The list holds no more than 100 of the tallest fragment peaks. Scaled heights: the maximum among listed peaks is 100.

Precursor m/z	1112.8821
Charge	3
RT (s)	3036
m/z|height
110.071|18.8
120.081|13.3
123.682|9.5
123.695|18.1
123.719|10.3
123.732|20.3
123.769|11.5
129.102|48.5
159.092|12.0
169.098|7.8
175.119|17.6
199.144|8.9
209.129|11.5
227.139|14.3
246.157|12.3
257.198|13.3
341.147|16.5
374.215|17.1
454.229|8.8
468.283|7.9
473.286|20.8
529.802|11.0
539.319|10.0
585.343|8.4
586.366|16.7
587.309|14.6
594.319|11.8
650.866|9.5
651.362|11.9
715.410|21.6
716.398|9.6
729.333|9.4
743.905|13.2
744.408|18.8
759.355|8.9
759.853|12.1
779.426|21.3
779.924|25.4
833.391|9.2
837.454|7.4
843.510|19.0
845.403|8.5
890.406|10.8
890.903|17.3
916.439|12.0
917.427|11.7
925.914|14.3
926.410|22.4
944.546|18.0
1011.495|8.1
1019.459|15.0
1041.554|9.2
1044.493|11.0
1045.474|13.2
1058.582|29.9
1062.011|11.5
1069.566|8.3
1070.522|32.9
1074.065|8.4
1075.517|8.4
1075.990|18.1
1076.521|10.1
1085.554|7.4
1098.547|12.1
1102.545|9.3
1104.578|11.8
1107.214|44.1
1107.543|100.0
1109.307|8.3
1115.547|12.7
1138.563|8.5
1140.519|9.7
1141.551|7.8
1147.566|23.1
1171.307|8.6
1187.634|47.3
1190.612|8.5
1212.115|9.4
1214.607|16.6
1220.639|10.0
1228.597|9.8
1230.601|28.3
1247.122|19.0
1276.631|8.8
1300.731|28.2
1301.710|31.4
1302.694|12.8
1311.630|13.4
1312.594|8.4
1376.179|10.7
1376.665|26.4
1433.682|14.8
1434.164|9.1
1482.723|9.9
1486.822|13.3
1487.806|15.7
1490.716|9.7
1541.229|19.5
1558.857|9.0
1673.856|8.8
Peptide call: KKTNDEEAQAVCEAFDAWLENTKEIVQAR (0.99)
PTMs: none
Molecular formula: C143H226N40O50S
Monoisotopic mass: 3335.6092 Da
Matched intensity: 54%
Cleavages seen: 21 of 28
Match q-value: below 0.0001
Source protein: Redoxin domain protein (Amuc_2173, B2UPV2)
Residues: 202-230
Residues whose order the peaks leave open: T3-D5, C12-A14, F15-D16
Ions assigned:
mz,ion
120.081,Imm-F
129.102,b2^2+
159.092,Imm-W
175.119,y1
246.157,y2
257.198,b2
374.215,y3
473.286,y4
529.802,y9^2+
586.366,y5
587.309,b5
594.319,y10^2+
650.866,y11^2+
651.362,y11^2+ isotope
715.410,y6
743.905,y12^2+
744.408,y12^2+ isotope
759.355,b14^2+
759.853,b14^2+ isotope
779.426,y13^2+
779.924,y13^2+ isotope
843.510,y7
845.403,b7
890.406,b16^2+
890.903,b16^2+ isotope
916.439,b8
925.914,b17^2+
926.410,b17^2+ isotope
944.546,y8
1041.554,y9-NH3
1044.493,b9
1058.582,y9
1062.011,y18^2+
1075.517,b19^2+
1102.545,y19-H2O^2+
1107.214,precursor-NH3^3+
1107.543,precursor-NH3^3+ isotope
1115.547,b10
1138.563,y20-NH3^2+
1187.634,y10
1214.607,b11
1300.731,y11
1311.630,b23^2+
1486.822,y12

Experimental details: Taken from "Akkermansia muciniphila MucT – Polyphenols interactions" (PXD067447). This one is from Akkermansia muciniphila ATCC BAA-835. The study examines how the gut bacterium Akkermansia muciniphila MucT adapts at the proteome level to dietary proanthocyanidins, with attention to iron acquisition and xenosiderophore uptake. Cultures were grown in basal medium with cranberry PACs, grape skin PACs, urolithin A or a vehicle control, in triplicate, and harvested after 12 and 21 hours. Recorded for this sample: strain: MucT (ATCC BAA-835); material: cells; medium: basal medium; treatment: vehicle control; time: 21 h. Protein digestion was performed with trypsin. Fragmentation: HCD; instrument: Orbitrap Exploris 480.